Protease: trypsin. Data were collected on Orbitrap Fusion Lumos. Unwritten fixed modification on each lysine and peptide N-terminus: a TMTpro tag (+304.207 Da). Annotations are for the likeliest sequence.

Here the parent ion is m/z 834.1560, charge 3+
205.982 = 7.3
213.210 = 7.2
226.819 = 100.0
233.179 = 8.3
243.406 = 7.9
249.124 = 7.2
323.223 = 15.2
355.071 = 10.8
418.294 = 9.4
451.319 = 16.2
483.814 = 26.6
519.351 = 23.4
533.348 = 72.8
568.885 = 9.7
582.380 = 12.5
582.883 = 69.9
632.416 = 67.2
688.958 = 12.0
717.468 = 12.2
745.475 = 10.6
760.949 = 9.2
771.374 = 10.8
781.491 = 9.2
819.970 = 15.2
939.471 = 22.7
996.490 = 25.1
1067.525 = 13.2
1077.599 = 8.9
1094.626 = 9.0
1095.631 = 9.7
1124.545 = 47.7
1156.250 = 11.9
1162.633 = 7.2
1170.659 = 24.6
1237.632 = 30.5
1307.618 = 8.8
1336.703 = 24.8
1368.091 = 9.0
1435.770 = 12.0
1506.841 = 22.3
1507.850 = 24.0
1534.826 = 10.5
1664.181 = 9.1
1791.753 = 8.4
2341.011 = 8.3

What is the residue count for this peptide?
19 amino acid residues.

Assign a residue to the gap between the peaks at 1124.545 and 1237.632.
Gap of 113.087 observed, consistent with residue mass 113.084 for leucine or isoleucine (L/I).

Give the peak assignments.
y7 (771.374), y9 (939.471), y10 (996.490), y11 (1067.525), y12 (1124.545), y13 (1237.632), y14 (1336.703), y15 (1435.770), y16 (1534.826), b3^2 (483.814), b4^2 (533.348), b5^2 (582.883), b6^2 (632.416), b7^2 (688.958), b8^2 (717.468), b10^2 (781.491)

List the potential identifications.
KTQVVVLGAGPAGYSAAFR (0.99)